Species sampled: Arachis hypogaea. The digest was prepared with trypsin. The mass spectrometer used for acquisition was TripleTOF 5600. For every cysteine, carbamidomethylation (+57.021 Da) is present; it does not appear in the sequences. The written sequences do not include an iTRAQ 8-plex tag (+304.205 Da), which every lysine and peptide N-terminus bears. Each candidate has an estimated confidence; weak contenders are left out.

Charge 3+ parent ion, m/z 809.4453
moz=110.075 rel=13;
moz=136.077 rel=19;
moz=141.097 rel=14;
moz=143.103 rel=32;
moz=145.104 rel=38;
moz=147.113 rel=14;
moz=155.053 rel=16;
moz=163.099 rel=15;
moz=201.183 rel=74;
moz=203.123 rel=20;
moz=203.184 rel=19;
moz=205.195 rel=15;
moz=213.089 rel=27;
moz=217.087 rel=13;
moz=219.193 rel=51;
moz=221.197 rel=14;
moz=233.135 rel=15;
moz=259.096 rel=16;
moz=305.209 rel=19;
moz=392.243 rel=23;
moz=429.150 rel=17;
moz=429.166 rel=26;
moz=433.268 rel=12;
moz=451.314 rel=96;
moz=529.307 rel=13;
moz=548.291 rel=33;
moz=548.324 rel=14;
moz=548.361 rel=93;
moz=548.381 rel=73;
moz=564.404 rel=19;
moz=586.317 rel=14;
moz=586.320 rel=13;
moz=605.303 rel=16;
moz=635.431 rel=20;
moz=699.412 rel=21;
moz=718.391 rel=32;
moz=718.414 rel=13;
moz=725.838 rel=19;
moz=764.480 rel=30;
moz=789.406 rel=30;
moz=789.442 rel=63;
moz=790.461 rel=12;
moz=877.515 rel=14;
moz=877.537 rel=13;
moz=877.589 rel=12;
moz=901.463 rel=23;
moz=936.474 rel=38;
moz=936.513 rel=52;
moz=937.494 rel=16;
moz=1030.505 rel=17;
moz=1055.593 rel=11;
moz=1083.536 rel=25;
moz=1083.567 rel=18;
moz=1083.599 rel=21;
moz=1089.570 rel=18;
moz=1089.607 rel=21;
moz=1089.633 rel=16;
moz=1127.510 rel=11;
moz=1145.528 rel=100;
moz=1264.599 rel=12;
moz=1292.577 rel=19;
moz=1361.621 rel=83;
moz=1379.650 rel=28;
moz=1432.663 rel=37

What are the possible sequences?
1) SHGLSDEDFSAVIEALK 99%

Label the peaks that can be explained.
305.209 -> intact tag, 392.243 -> b1, 451.314 -> y1, 529.307 -> b2, 564.404 -> y2, 586.320 -> b3, 635.431 -> y3, 699.412 -> b4, 725.838 -> b11++, 764.480 -> y4, 901.463 -> b6, 1030.505 -> b7, 1127.510 -> b8-H2O, 1145.528 -> b8, 1264.599 -> a9, 1292.577 -> b9, 1361.621 -> b10-H2O, 1379.650 -> b10, 1432.663 -> b11-H2O

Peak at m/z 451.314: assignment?
The peak at m/z 451.314 is y1: the last residue (K), charge 1+.

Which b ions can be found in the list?
b1, b2, b3, b4, b6, b7, b8, b9, b10 and b11.

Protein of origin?
Glyoxylate/succinic semialdehyde reductase (Ahy_A08g038966, A0A445BUV7), residues 328 to 344.

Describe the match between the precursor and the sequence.
The calculated m/z comes out at 809.4390, for an error of +7.8 ppm.